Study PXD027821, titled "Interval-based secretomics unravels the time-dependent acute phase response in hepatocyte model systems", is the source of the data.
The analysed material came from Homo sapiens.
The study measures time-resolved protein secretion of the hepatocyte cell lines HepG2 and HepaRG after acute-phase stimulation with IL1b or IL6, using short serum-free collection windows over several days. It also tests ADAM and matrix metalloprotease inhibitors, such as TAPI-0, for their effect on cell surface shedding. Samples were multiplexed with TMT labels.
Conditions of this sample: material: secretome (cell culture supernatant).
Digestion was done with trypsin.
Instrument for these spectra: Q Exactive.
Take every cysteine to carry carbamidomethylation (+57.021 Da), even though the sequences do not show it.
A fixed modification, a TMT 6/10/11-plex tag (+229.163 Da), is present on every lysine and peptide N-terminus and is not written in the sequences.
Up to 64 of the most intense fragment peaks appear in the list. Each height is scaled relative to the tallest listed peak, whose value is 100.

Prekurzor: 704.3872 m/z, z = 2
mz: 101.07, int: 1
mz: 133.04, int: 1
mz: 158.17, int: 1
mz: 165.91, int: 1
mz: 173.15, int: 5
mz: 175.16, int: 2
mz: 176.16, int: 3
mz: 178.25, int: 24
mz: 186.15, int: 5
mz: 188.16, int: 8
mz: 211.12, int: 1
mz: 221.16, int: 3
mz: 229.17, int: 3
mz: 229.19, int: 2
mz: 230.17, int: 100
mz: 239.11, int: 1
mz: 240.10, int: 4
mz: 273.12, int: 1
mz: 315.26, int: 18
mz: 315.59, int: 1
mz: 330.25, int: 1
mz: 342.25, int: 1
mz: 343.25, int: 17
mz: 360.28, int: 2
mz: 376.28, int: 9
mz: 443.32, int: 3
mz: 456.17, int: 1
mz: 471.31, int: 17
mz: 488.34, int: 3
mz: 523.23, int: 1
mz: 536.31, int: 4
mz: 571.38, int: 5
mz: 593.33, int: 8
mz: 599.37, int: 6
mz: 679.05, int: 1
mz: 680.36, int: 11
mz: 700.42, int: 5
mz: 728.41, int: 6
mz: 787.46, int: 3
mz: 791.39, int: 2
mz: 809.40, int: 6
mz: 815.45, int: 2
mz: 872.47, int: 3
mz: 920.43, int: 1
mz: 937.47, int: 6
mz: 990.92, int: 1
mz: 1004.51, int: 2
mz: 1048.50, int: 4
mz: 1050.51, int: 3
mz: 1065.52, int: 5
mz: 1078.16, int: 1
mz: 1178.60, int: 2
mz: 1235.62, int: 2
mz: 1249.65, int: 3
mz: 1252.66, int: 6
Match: IQQESGCK, secure
Mods: only the fixed ones
Bonds covered: 7 of 7
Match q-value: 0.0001
Protein: Far upstream element-binding protein 1 (FUBP1, Q96AE4)
Residues: 126-133
Organism: Homo sapiens
Neutral mass: 1406.760 Da
Assignments:
imm Q: 101.07
imm C(cam): 133.04
whole tag: 230.17
a1: 315.26
b1: 343.25
y1: 376.28
a2: 443.32
b2: 471.31
y2: 536.31
a3: 571.38
y3: 593.33
b3: 599.37
y4: 680.36
a4: 700.42
b4: 728.41
a5: 787.46
y5-H2O: 791.39
y5: 809.40
b5: 815.45
b6: 872.47
y6-NH3: 920.43
y6: 937.47
y7-NH3: 1048.50
y7: 1065.52